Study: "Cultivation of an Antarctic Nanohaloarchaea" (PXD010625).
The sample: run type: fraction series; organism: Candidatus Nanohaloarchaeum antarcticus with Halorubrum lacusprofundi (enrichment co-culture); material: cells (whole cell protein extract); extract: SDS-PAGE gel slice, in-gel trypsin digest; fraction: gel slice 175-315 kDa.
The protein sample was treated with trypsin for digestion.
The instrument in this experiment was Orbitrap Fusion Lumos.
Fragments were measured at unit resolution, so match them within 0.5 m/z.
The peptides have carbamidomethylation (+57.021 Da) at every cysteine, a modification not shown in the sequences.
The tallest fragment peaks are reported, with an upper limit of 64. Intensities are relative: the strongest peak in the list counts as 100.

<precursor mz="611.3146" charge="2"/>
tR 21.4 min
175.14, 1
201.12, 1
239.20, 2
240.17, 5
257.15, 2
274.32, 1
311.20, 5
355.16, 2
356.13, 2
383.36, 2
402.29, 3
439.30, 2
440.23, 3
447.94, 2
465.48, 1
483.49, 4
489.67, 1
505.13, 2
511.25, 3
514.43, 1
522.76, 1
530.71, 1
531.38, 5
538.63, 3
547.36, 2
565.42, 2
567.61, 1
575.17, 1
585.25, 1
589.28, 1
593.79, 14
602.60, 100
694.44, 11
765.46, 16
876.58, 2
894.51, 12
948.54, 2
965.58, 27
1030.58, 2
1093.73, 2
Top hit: QQAEAYEKVR
Conf.: 99%
Other candidates: nothing close
PTMs: none; Mass error: -0.2 ppm; Explained intensity: 79%; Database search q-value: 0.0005; Residues the ladder does not order: K8-V9
Peak annotations: 175.14 [y1], 240.17 [b2-17], 311.20 [b3-17], 383.36 [y6^2], 402.29 [y3], 440.23 [b4-17], 447.94 [y7^2], 483.49 [y8^2], 511.25 [b5-17], 531.38 [y4], 602.60 [precursor-18^2], 694.44 [y5], 765.46 [y6], 894.51 [y7], 965.58 [y8]